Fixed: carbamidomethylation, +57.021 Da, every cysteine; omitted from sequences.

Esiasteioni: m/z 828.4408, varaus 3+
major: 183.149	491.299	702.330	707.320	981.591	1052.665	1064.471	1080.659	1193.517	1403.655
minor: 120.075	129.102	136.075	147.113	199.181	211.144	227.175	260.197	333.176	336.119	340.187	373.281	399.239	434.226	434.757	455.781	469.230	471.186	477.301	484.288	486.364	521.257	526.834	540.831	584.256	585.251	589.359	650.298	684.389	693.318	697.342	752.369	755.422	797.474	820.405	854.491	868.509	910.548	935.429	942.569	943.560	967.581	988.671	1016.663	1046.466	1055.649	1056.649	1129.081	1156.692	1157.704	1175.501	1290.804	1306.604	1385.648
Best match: LLGLRPM(ox)LAVPIEEDLGESTGEK
Match probability: 0.99
Modified residues: oxidation on M7
Calculated monoisotopic mass: 2482.2989 Da
Mass error: +0.7 ppm
Backbone bonds with an ion: 16 of 22
Order not shown by the fragments: G3-M7, G21-E22
Peak assignments:
y1-H2O	129.102
y1	147.113
internal-PI-CO	183.149
a2	199.181
internal-PI	211.144
b2	227.175
y3	333.176
internal-PIE	340.187
b7++	399.239
y4	434.226
b8++	455.781
internal-PIEE	469.230
b9++	491.299
y5	521.257
b10++	540.831
internal-PIEED	584.256
b11++	589.359
y6	650.298
y13-H2O++	693.318
internal-PIEEDL	697.342
y13++	702.330
y7	707.320
b7	797.474
y8	820.405
b8	910.548
y9	935.429
b9	981.591
b10-CH4SO	1016.663
y10-H2O	1046.466
a10	1052.665
y10	1064.471
b10	1080.659
y21++	1129.081
y11-H2O	1175.501
y11	1193.517
b12	1290.804
y12	1306.604
y13-H2O	1385.648
y13	1403.655

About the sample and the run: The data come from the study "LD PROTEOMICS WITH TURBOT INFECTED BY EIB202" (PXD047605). Species sampled: Scophthalmus maximus. The sample: material: liver lipid droplets; time: 48 hours post-injection; treatment: PBS injection (control). Digested with trypsin. Acquisition details: instrument Q Exactive HF, fragmentation HCD.